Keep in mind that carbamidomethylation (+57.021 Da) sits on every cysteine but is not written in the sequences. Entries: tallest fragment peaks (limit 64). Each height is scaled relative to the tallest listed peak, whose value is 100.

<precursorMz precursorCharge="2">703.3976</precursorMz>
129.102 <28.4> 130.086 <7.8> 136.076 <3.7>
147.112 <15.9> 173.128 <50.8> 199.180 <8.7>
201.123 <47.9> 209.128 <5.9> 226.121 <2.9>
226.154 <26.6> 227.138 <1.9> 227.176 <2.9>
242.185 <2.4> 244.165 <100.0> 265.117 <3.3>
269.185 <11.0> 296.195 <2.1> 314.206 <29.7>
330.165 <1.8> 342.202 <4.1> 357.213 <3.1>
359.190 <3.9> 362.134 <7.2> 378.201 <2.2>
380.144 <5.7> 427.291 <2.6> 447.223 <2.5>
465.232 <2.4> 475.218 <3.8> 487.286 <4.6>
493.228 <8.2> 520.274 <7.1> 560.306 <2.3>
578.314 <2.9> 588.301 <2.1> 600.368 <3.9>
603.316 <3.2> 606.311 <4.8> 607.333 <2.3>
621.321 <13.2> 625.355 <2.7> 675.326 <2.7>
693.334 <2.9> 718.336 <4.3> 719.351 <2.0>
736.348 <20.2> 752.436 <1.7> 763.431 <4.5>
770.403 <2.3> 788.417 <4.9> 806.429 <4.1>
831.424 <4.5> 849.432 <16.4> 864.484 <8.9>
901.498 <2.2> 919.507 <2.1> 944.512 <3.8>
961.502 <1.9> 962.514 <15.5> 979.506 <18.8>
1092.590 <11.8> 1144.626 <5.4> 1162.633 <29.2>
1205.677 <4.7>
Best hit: SLLIDTYIKDPK 0.99
Formula: C65H108N14O20
Error: -4.1 ppm
Explained intensity: 78%
Backbone bonds with an ion: 10 of 11
From protein: Ribonucleoside-diphosphate reductase subunit M2 (RRM2, P31350)
Protein's organism: Homo sapiens
Neutral mass: 1404.781 Da
Residues the ladder does not order: S1-L2
Fragment assignments:
* 147.112 = y1
* 244.165 = y2
* 359.190 = y3
* 487.286 = y4
* 600.368 = y5
* 763.431 = y6
* 864.484 = y7
* 979.506 = y8
* 1092.590 = y9
* 1205.677 = y10
* 201.123 = b2
* 314.206 = b3
* 427.291 = b4
* 806.429 = b7
* 919.507 = b8
* 1162.633 = b10
* 129.102 = y1-H2O
* 130.086 = y1-NH3
* 226.154 = y2-H2O
* 227.138 = y2-NH3
* 961.502 = y8-H2O
* 296.195 = b3-H2O
* 625.355 = b6-H2O
* 788.417 = b7-H2O
* 901.498 = b8-H2O
* 1144.626 = b10-H2O
* 173.128 = a2
* 199.180 = LL-CO internal
* 227.176 = LL internal
* 242.185 = IK internal
* 265.117 = TY internal
* 330.165 = IDT internal
* 342.202 = LID internal
* 357.213 = IKD internal
* 362.134 = DTY-H2O internal
* 378.201 = TYI internal
* 380.144 = DTY internal
* 493.228 = IDTY internal
* 520.274 = YIKD internal
* 136.076 = Imm-Y

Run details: Sample organism: Homo sapiens. Fragmentation was done with HCD.